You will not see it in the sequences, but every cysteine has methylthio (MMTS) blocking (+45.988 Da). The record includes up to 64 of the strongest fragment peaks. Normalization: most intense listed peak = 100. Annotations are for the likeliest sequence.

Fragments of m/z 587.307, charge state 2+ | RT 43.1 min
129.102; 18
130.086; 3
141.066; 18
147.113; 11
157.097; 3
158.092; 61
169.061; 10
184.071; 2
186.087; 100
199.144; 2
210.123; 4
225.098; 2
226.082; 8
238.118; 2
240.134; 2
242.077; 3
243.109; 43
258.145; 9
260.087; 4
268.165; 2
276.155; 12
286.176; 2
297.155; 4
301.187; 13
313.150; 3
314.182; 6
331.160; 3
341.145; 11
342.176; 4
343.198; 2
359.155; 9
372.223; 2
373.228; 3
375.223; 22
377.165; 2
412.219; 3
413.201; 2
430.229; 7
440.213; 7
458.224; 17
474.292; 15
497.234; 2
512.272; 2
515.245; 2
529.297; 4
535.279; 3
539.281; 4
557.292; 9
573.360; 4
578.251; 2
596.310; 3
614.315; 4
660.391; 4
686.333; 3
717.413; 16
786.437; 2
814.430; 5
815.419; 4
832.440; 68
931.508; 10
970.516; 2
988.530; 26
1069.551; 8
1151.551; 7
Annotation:
m/z 186.09: b2
m/z 832.44: y8
m/z 158.09: a2
m/z 243.11: b3
m/z 988.53: y10
m/z 375.22: y3
m/z 129.10: y1-H2O
m/z 717.41: y7
m/z 474.29: y4
m/z 276.16: y2
m/z 147.11: y1
m/z 169.06: b2-NH3
m/z 931.51: y9
m/z 258.15: y2-H2O
m/z 359.16: internal VN(+0.98)GS
m/z 226.08: b3-NH3
m/z 314.18: a4
m/z 814.43: y8-H2O
m/z 660.39: y6
m/z 573.36: y5
m/z 260.09: internal N(+0.98)GS
m/z 342.18: b4
m/z 815.42: y8-NH3
m/z 130.09: y1-NH3
m/z 242.08: internal N(+0.98)GS-H2O
m/z 157.10: internal GV
m/z 199.14: internal VV
m/z 970.52: y10-H2O
m/z 343.20: internal GSVV
m/z 268.17: internal SVV-H2O
m/z 225.10: b3-H2O
m/z 286.18: internal SVV
Possible identities:
1) NAGVN(+0.98)GSVVVEK: 99%
Modifications: deamidation on N5; Theoretical neutral mass: 1172.6037 Da; Explained intensity: 75%; Protein: RuBisCO large subunit-binding protein subunit beta, chloroplastic (AXG93_3040s1370, A0A176VZV5); Taxon: Marchantia polymorpha

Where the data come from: The sample was obtained from Marchantia polymorpha. The protease here was trypsin. Fragmentation: HCD; instrument: Orbitrap Exploris 480.